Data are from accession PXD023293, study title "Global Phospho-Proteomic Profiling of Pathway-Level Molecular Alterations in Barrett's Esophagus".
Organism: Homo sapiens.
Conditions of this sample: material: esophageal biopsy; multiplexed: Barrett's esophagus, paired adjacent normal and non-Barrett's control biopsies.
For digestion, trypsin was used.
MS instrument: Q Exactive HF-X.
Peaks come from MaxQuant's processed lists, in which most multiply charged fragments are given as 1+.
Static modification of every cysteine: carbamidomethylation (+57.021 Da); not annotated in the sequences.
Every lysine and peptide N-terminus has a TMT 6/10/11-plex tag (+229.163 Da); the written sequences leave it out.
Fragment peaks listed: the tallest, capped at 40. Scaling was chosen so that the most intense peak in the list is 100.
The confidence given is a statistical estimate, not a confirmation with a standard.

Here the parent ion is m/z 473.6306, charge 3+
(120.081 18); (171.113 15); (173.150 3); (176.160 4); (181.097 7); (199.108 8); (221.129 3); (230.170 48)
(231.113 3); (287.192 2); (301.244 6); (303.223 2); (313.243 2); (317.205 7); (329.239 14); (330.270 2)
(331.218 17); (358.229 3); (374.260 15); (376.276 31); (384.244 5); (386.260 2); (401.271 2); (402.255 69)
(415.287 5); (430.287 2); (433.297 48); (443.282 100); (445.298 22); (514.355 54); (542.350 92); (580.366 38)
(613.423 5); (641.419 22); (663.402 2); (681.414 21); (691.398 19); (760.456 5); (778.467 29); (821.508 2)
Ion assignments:
| m/z | ion |
|---|---|
| 376.28 | y1 |
| 433.30 | y2 |
| 580.37 | y3 |
| 681.41 | y4 |
| 778.47 | y5 |
| 329.24 | b1 |
| 443.28 | b2 |
| 542.35 | b3 |
| 641.42 | b4 |
| 663.40 | y4-H2O |
| 760.46 | y5-H2O |
| 821.51 | b6-H2O |
| 301.24 | a1 |
| 415.29 | a2 |
| 514.36 | a3 |
| 613.42 | a4 |
| 171.11 | internal PT-CO |
| 181.10 | internal PT-H2O |
| 199.11 | internal PT |
| 120.08 | immonium F |
| 230.17 | tag ion |
Suggested sequence: VNVVPTFGK (0.99)
Precursor error: +0.1 ppm
Backbone bonds with an ion: 8 of 8
From protein: Ubiquitin-like FUBI-ribosomal protein eS30 fusion protein (FAU, P62861)
Protein positions: 117-125
Species: Homo sapiens
Observed mass: 1417.870 Da
Residues the ladder does not order: none